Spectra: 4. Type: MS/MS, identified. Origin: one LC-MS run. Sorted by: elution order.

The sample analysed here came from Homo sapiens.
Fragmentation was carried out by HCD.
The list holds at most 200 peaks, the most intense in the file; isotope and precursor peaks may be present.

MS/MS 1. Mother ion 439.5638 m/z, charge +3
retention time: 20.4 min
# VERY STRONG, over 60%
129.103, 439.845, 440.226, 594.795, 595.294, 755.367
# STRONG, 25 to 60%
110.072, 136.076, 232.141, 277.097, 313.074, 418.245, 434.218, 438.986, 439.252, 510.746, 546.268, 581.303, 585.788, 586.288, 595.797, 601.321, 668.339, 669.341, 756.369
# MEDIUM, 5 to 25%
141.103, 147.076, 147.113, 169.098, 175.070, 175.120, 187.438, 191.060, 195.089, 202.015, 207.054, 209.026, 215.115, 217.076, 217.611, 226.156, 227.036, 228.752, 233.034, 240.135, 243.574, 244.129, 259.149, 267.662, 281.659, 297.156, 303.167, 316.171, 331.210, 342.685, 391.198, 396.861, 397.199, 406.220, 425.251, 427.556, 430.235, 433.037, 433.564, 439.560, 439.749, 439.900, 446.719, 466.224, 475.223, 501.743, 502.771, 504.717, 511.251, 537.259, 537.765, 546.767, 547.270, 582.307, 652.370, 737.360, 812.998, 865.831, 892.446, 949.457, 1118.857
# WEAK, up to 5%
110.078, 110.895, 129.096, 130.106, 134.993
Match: KPAAGHSSYSVGR (prob. 99%)
Annotated peaks: 175.120 y1+, 232.141 y2+, 331.210 y3+, 418.245 y4+, 581.303 y5+, 668.339 y6+, 755.367 y7+, 446.719 y8++, 949.457 y9+, 475.223 y9++, 510.746 y10++, 546.268 y11++, 594.795 y12++, 226.156 b2+, 425.251 b5+, 281.659 b6++, 215.115 y2-NH3+, 737.360 y7-H2O+, 466.224 y9-H2O++, 501.743 y10-H2O++, 537.259 y11-H2O++, 585.788 y12-H2O++, 316.171 b7-H2O++, 433.564 p-H2O+++, 439.560 p+++, 141.103 int. PA-CO, 147.076 int. SS-CO, 169.098 int. PA, 175.070 int. SS, 195.089 int. GH, 240.135 int. PAA, 244.129 int. SVG, 297.156 int. PAAG, 434.218 int. PAAGH, 110.072 imm(H), 136.076 imm(Y), 511.251 y10++ 13C, 537.765 y11-H2O++ 13C, 546.767 y11++ 13C, 582.307 y5+ 13C, 586.288 y12-H2O++ 13C, 595.294 y12++ 13C, 595.797 y12++ 13C2, 669.341 y6+ 13C, 756.369 y7+ 13C

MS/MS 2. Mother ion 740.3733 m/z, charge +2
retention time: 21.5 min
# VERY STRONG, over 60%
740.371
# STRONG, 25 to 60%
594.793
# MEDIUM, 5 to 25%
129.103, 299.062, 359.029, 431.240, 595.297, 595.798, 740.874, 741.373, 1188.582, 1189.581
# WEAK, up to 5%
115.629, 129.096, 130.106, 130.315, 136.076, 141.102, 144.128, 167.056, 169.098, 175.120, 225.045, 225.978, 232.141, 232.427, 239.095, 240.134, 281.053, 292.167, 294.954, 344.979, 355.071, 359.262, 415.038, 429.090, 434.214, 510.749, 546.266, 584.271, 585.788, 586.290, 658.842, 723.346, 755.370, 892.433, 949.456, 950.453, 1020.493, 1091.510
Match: YKPAAGHSSYSVGR (prob. 99%)
Annotated peaks: 175.120 y1+, 232.141 y2+, 755.370 y7+, 892.433 y8+, 949.456 y9+, 1020.493 y10+, 510.749 y10++, 546.266 y11++, 1188.582 y12+, 594.793 y12++, 658.842 y13++, 292.167 b2+, 585.788 y12-H2O++, 740.371 p++, 141.102 int. PA-CO, 169.098 int. PA, 240.134 int. PAA, 434.214 int. PAAGH, 136.076 imm(Y), 586.290 y12-H2O++ 13C, 595.297 y12++ 13C, 595.798 y12++ 13C2, 740.874 p++ 13C, 950.453 y9+ 13C, 1189.581 y12+ 13C

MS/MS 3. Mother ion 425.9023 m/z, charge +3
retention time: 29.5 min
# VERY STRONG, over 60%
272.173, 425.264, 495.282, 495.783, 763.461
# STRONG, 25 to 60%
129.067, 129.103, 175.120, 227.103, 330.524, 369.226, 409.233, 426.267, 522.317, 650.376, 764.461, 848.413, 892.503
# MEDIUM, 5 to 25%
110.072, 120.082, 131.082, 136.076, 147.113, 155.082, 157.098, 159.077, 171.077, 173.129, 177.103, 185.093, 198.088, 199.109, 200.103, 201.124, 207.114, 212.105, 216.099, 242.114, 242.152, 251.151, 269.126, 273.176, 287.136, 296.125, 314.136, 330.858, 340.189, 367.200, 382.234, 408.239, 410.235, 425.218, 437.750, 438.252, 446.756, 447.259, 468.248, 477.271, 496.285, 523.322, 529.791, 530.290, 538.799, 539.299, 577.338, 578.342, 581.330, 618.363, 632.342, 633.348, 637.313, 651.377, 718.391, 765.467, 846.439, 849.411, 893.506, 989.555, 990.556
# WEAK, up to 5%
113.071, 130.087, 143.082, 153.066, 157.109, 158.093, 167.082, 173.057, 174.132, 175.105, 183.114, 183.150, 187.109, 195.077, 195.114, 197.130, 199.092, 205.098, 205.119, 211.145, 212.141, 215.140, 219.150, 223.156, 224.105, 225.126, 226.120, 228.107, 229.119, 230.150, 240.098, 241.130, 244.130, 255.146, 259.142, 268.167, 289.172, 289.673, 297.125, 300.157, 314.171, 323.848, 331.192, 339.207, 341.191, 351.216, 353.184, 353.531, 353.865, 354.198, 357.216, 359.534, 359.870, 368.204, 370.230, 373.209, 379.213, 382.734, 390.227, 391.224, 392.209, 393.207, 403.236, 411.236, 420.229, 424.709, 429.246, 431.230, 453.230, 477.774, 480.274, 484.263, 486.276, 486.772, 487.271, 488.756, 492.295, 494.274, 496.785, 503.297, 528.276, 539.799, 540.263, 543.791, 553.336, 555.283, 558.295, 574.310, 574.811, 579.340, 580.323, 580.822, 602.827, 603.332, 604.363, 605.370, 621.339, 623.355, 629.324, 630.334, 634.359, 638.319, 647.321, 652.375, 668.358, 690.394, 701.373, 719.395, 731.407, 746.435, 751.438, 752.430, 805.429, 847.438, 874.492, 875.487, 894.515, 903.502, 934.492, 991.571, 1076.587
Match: AGASPELQLHPR (prob. 99%)
Annotated peaks: 175.120 y1+, 272.173 y2+, 409.233 y3+, 205.119 y3++, 522.317 y4+, 650.376 y5+, 763.461 y6+, 382.234 y6++, 892.503 y7+, 446.756 y7++, 989.555 y8+, 495.282 y8++, 1076.587 y9+, 538.799 y9++, 359.534 y9+++, 602.827 y11++, 129.067 b2+, 200.103 b3+, 287.136 b4+, 157.109 y1-H2O+, 158.093 y1-NH3+, 255.146 y2-NH3+, 391.224 y3-H2O+, 392.209 y3-NH3+, 746.435 y6-NH3+, 874.492 y7-H2O+, 437.750 y7-H2O++, 486.276 y8-H2O++, 486.772 y8-NH3++, 529.791 y9-H2O++, 530.290 y9-NH3++, 269.126 b4-H2O+, 259.142 a4+, 420.229 p-NH3+++, 131.082 int. AS-CO, 157.098 int. SP-CO, 159.077 int. AS, 167.082 int. SP-H2O, 185.093 int. SP, 198.088 int. GAS-H2O, 199.109 int. PE-CO, 216.099 int. GAS, 223.156 int. LH-CO, 227.103 int. PE, 242.152 int. LQ, 251.151 int. LH, 296.125 int. SPE-H2O, 314.136 int. SPE, 340.189 int. PEL, 379.213 int. QLH, 468.248 int. PELQ, 492.295 int. LQLH, 581.330 int. PELQL, 718.391 int. PELQLH, 110.072 imm(H), 199.092 int. GAS-H2O 13C, 228.107 int. PE 13C, 273.176 y2+ 13C, 341.191 int. PEL 13C, 359.870 y9+++ 13C, 382.734 y6++ 13C, 410.235 y3+ 13C, 411.236 y3+ 13C2, 438.252 y7-H2O++ 13C, 447.259 y7++ 13C, 487.271 y8-NH3++ 13C, 495.783 y8++ 13C, 496.285 y8++ 13C2, 496.785 y8++ 13C3, 523.322 y4+ 13C, 539.299 y9++ 13C, 539.799 y9++ 13C2, 603.332 y11++ 13C, 651.377 y5+ 13C, 652.375 y5+ 13C2, 719.395 int. PELQLH 13C, 764.461 y6+ 13C, 765.467 y6+ 13C2, 893.506 y7+ 13C, 894.515 y7+ 13C2, 990.556 y8+ 13C

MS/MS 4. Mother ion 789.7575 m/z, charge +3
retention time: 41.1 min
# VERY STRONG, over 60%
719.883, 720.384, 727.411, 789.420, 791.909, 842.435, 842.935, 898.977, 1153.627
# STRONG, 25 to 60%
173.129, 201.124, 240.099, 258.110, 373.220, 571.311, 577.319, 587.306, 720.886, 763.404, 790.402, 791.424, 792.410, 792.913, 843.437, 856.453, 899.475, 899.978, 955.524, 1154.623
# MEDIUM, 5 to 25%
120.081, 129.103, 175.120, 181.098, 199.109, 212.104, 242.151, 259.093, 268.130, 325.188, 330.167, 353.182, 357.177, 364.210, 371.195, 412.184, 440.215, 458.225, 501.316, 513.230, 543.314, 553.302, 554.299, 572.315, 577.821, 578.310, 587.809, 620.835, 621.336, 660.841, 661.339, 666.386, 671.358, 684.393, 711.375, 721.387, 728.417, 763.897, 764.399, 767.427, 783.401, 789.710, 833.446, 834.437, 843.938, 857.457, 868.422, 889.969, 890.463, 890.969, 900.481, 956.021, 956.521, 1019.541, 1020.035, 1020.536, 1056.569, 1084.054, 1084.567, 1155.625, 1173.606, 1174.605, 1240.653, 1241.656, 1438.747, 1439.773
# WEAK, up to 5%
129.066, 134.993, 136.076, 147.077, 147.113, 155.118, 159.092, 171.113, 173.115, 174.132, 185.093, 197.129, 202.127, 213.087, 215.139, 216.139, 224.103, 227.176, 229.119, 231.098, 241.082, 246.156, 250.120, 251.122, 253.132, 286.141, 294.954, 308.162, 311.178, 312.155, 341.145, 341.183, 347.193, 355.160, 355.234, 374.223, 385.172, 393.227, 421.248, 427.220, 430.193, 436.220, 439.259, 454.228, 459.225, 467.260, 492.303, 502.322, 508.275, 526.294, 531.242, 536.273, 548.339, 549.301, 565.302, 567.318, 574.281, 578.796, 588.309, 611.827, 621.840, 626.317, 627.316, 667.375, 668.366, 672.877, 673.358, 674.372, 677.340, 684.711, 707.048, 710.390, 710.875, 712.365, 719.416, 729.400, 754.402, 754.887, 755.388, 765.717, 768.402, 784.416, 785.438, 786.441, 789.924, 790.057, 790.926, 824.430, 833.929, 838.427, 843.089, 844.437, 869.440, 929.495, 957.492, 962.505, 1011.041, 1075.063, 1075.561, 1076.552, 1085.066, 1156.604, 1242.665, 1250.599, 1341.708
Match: TVEQLLTGSPTSPTVEPEKPTR (prob. 99%)
Annotated peaks: 175.120 y1+, 373.220 y3+, 501.316 y4+, 727.411 y6+, 364.210 y6++, 856.453 y7+, 955.524 y8+, 1056.569 y9+, 1153.627 y10+, 577.319 y10++, 1240.653 y11+, 620.835 y11++, 1341.708 y12+, 671.358 y12++, 1438.747 y13+, 719.883 y13++, 763.404 y14++, 791.909 y15++, 842.435 y16++, 898.977 y17++, 1019.541 y19++, 201.124 b2+, 330.167 b3+, 458.225 b4+, 571.311 b5+, 684.393 b6+, 785.438 b7+, 929.495 b9+, 710.390 y6-NH3+, 611.827 y11-H2O++, 710.875 y13-H2O++, 711.375 y13-NH3++, 754.402 y14-H2O++, 754.887 y14-NH3++, 783.401 y15-NH3++, 833.929 y16-NH3++, 889.969 y17-H2O++, 1011.041 y19-NH3++, 1075.063 y20-H2O++, 312.155 b3-H2O+, 440.215 b4-H2O+, 553.302 b5-H2O+, 666.386 b6-H2O+, 667.375 b6-NH3+, 767.427 b7-H2O+, 173.129 a2+, 543.314 a5+, 171.113 int. PT-CO, 181.098 int. PT-H2O, 185.093 int. SP, 197.129 int. LT-H2O, 199.109 int. PT, 215.139 int. LT, 227.176 int. LL, 229.119 int. VE, 240.099 int. EQ-H2O, 242.151 int. QL, 258.110 int. EQ, 268.130 int. SPT-H2O, 286.141 int. SPT, 353.182 int. EQL-H2O, 355.234 int. QLL, 357.177 int. VEQ, 371.195 int. EQL, 427.220 int. PTVE, 174.132 a2+ 13C, 202.127 b2+ 13C, 374.223 y3+ 13C, 459.225 b4+ 13C, 502.322 y4+ 13C, 572.315 b5+ 13C, 577.821 y10++ 13C, 621.336 y11++ 13C, 621.840 y11++ 13C2, 720.384 y13++ 13C, 720.886 y13++ 13C2, 721.387 y13++ 13C3, 728.417 y6+ 13C, 755.388 y14-NH3++ 13C, 786.441 b7+ 13C, 792.410 y15++ 13C, 792.913 y15++ 13C2, 842.935 y16++ 13C, 843.437 y16++ 13C2, 843.938 y16++ 13C3, 857.457 y7+ 13C, 890.463 y17-H2O++ 13C, 890.969 y17-H2O++ 13C2, 899.475 y17++ 13C, 899.978 y17++ 13C2, 900.481 y17++ 13C3, 956.521 y8+ 13C, 1020.035 y19++ 13C, 1020.536 y19++ 13C2, 1075.561 y20-H2O++ 13C, 1154.623 y10+ 13C, 1155.625 y10+ 13C2, 1241.656 y11+ 13C, 1242.665 y11+ 13C2